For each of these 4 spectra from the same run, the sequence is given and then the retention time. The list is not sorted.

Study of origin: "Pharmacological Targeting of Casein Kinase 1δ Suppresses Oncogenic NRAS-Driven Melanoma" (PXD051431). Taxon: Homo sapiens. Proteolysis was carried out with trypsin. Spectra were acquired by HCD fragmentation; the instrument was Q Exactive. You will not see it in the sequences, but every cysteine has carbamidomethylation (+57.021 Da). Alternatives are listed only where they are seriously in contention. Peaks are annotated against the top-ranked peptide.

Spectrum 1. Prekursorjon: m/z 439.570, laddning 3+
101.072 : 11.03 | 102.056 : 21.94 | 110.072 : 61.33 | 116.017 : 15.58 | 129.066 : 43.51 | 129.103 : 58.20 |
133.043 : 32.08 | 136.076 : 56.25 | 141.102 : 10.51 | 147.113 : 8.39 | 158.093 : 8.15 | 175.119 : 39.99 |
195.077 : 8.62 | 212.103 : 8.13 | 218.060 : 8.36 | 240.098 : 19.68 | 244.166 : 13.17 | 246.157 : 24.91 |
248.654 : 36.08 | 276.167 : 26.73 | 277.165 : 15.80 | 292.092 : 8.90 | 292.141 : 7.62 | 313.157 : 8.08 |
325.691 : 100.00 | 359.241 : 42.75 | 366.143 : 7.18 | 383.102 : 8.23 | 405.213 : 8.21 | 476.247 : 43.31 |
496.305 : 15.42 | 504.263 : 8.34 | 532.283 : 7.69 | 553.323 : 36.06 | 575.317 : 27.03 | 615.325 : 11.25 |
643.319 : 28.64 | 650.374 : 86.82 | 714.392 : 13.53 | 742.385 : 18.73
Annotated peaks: 175.119 y1+ | 276.167 y2+ | 405.213 y3+ | 476.247 y4+ | 575.317 y5+ | 643.319 b6+ | 742.385 b7+ | 158.093 y1-NH3+ | 615.325 a6+ | 714.392 a7+ | 101.072 imm Q | 102.056 imm E
What it could be:
#1 SSRPSQVVAETR [confident]
RT (min): 23.8

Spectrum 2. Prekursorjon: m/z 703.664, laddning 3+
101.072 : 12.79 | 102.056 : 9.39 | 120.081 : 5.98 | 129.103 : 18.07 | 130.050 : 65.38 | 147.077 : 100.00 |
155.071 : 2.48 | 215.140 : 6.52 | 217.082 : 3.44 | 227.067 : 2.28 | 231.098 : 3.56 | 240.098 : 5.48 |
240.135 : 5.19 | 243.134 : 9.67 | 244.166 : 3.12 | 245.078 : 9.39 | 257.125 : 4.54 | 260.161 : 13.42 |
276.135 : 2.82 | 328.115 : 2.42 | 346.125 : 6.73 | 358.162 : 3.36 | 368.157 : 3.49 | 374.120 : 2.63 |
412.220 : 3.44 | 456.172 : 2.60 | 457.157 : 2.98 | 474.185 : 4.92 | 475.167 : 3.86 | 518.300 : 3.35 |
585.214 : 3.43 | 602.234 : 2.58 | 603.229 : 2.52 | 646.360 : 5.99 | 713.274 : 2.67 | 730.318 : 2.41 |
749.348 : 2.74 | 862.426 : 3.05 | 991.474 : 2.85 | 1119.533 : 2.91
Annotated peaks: 147.077 y1+ | 260.161 y2+ | 243.134 b2+ | 518.300 b4+ | 646.360 b5+ | 862.426 b7+ | 991.474 b8+ | 1119.533 b9+ | 130.050 y1-NH3+ | 215.140 a2+ | 217.082 int(SE) | 227.067 int(ED-H2O) | 231.098 int(TE) | 245.078 int(ED) | 257.125 int(QQ) | 276.135 int(FQ) | 328.115 int(SEE-H2O) | 346.125 int(SEE) | 358.162 int(DEL) | 374.120 int(EDE) | 474.185 int(QSEE) | 475.167 int(TEDE) | 101.072 imm Q | 102.056 imm E | 120.081 imm F
What it could be:
#1 IEKFQSEEQQQTEDELQ [confident]
RT (min): 44.6

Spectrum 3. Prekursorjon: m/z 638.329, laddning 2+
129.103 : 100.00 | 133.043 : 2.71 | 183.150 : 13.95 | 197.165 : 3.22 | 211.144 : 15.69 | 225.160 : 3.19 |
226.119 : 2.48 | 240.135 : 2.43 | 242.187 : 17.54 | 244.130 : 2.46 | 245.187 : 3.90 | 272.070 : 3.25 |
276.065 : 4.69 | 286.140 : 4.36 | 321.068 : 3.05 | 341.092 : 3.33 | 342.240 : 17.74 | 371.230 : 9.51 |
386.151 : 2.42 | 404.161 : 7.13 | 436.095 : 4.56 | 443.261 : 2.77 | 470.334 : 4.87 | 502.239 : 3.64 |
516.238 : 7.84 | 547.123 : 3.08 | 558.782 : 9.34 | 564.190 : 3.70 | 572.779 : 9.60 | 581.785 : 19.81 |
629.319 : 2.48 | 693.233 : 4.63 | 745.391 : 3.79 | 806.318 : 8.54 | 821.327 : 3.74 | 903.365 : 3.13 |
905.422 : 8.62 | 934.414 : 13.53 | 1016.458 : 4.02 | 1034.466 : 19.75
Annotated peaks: 245.187 y2+ | 342.240 y3+ | 470.334 y4+ | 745.391 y6+ | 905.422 y7+ | 1034.466 y8+ | 581.785 y9++ | 242.187 b2+ | 371.230 b3+ | 806.318 b6+ | 934.414 b7+ | 516.238 b8++ | 572.779 b9++ | 1016.458 y8-H2O+ | 225.160 b2-NH3+ | 629.319 p-H2O++ | 183.150 int(PL-CO) | 211.144 int(PL) | 244.130 int(DK) | 276.065 int(CD) | 321.068 int(CC) | 404.161 int(CDK) | 436.095 int(CCD) | 564.190 int(CCDK) | 133.043 imm C(cam)
What it could be:
#1 LKECCDKPLL [confident]
RT (min): 34.9

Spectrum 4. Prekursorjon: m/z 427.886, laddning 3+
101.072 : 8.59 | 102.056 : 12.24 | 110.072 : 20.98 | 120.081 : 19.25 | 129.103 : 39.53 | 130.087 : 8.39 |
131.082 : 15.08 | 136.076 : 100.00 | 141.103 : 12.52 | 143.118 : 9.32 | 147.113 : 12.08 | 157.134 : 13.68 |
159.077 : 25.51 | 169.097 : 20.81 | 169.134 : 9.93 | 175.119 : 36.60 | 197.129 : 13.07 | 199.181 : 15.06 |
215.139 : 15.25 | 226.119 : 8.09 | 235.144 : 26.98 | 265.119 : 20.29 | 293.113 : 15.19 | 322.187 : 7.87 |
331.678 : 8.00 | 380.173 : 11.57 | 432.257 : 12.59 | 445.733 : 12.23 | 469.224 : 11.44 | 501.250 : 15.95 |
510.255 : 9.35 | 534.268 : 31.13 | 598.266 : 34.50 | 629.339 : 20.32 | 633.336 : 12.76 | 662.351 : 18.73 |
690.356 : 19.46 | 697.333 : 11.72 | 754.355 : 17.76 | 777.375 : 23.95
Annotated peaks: 175.119 y1+ | 432.257 y3+ | 662.351 y5+ | 331.678 y5++ | 777.375 y6+ | 445.733 y7++ | 510.255 y8++ | 501.250 y8-H2O++ | 235.144 a2+ | 102.056 imm E | 136.076 imm Y
What it could be:
#1 VYELDTEKER [confident]
RT (min): 31.0